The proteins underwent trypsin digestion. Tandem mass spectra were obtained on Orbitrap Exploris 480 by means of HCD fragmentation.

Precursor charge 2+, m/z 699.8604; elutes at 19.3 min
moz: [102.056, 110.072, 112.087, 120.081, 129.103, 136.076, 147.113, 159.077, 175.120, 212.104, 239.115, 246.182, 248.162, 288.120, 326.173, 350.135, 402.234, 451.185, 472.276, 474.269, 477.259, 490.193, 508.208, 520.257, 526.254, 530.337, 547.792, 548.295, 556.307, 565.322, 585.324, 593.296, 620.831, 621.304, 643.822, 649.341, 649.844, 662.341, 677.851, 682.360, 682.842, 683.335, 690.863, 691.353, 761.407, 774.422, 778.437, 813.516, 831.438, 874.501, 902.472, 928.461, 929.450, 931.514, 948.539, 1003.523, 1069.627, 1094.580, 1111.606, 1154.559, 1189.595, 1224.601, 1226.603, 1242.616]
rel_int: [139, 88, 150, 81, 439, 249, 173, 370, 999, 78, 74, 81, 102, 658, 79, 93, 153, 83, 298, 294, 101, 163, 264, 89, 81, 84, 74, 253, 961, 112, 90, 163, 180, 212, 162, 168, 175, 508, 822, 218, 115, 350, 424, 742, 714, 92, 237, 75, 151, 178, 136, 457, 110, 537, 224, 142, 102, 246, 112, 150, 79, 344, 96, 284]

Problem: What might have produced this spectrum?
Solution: TGEYGIVNAYRR (near certain)

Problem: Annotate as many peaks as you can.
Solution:
  102.056 E immonium
  112.087 R-NH3 immonium
  136.076 Y immonium
  159.077 b2
  175.120 y1
  288.120 b3
  350.135 internal GEY
  451.185 b4
  477.259 y3-NH3
  490.193 b5-H2O
  508.208 b5
  547.792 y9-NH3++
  548.295 y4-NH3
  556.307 y9++
  565.322 y4
  620.831 y10++
  649.341 y11++
  649.844 y11++ isotope
  662.341 y5-NH3
  690.863 parent-H2O++
  691.353 parent-NH3++
  761.407 y6-NH3
  778.437 y6
  874.501 y7-NH3
  931.514 y8-NH3
  948.539 y8
  1094.580 y9-NH3
  1111.606 y9
  1224.601 b11

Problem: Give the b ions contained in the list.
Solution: b2, b3, b4, b5 and b11.

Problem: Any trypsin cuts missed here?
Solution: The count is 1, after R11.